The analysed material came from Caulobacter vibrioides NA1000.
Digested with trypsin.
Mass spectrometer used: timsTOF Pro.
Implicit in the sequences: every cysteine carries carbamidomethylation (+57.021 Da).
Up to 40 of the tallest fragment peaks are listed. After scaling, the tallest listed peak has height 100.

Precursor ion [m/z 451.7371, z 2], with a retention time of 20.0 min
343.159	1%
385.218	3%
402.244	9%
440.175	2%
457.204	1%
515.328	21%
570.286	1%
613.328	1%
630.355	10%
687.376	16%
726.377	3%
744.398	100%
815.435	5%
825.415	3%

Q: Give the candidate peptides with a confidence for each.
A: SAGGDINIR
Conf.: confident

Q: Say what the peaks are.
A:
  343.159 int(DIN)
  385.218 y3-NH3
  402.244 y3
  515.328 y4
  613.328 y5-NH3
  630.355 y5
  687.376 y6
  744.398 y7
  815.435 y8